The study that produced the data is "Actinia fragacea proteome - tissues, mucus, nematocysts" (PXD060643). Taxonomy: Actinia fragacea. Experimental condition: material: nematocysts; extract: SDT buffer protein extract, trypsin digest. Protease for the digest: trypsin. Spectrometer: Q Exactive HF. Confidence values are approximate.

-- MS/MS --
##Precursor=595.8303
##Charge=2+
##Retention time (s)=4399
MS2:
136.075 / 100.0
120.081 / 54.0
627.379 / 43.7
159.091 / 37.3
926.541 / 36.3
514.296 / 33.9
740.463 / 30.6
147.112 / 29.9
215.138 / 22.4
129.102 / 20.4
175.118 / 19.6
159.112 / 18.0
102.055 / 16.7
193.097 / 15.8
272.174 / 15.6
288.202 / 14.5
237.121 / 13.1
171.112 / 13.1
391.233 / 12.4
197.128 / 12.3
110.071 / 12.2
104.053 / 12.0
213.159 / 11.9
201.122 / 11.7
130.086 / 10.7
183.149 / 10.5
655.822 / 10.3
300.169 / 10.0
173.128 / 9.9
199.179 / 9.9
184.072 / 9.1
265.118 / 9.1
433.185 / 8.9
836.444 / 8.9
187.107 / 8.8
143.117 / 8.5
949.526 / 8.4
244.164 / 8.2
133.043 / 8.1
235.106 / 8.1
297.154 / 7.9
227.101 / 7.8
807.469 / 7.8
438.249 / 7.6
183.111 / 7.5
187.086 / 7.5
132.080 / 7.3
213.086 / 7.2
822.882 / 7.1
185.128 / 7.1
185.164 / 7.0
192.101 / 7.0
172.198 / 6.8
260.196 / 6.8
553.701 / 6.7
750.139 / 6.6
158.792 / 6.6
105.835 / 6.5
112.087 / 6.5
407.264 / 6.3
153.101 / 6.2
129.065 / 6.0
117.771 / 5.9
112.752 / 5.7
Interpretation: YTWLLPELR 99%
Modifications: none
Error: -2.9 ppm
Intensity explained: 40%
Bonds covered: 6 of 8
Protein: Uncharacterized protein LOC116301037 (LOC116301037, A0A6P8IGJ0)
Position in protein: 1880-1888
Order not shown by the fragments: Y1-T2, P6-E7
Assigned peaks: 175.118 [y1] | 288.202 [y2] | 514.296 [y4] | 627.379 [y5] | 740.463 [y6] | 926.541 [y7] | 265.118 [b2] | 433.185 [b3-H2O] | 237.121 [a2] | 102.055 [E immonium] | 112.087 [R-NH3 immonium] | 136.075 [Y immonium] | 159.091 [W immonium]